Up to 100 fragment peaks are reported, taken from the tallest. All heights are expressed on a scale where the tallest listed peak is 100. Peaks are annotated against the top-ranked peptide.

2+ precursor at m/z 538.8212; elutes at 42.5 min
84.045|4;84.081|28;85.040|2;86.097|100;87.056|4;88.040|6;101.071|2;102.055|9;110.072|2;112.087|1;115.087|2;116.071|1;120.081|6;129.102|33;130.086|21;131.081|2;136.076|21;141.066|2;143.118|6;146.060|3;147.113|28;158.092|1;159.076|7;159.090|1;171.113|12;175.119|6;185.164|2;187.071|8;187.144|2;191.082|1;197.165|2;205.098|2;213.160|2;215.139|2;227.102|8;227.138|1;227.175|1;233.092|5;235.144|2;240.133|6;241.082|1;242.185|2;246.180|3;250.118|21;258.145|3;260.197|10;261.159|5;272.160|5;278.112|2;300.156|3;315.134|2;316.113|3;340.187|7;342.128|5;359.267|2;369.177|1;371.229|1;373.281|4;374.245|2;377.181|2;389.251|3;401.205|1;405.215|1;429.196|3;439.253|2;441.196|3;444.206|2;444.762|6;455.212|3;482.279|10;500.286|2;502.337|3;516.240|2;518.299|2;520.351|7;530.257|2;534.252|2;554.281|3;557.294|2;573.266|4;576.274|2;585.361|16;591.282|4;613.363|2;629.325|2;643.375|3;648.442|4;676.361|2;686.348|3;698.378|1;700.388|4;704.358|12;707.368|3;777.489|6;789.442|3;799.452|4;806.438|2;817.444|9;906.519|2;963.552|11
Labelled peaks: 147.113 -> y1 | 260.197 -> y2 | 373.281 -> y3 | 520.351 -> y4 | 648.442 -> y5 | 777.489 -> y6 | 389.251 -> y6^2 | 906.519 -> y7 | 963.552 -> y8 | 482.279 -> y8^2 | 171.113 -> b2 | 300.156 -> b3 | 429.196 -> b4 | 557.294 -> b5 | 704.358 -> b6 | 817.444 -> b7 | 129.102 -> y1-H2O | 130.086 -> y1-NH3 | 242.185 -> y2-H2O | 502.337 -> y4-H2O | 444.762 -> y7-H2O^2 | 686.348 -> b6-H2O | 143.118 -> a2 | 272.160 -> a3 | 401.205 -> a4 | 159.076 -> int GE-CO | 187.071 -> int GE | 227.175 -> int LL | 240.133 -> int EK-H2O | 258.145 -> int EK | 261.159 -> int FL | 316.113 -> int GEE | 374.245 -> int FLL | 405.215 -> int EKF | 444.206 -> int GEEK | 518.299 -> int EKFL | 534.252 -> int EEKF | 84.045 -> imm. E-H2O | 84.081 -> imm. K-NH3 | 86.097 -> imm. L/I | 102.055 -> imm. E | 120.081 -> imm. F
Top candidate: LGEEKFLLK
Confidence: 99%
PTMs: none; Elemental formula: C51H85N11O14; Precursor mass error: +0.1 ppm; Matched intensity: 66%; Cleavages seen: 8 of 8; Neutral mass: 1075.628 Da; Order not shown by the fragments: none

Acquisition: Peptides were generated by digestion with trypsin. The instrument was Q Exactive, and the fragmentation method was HCD.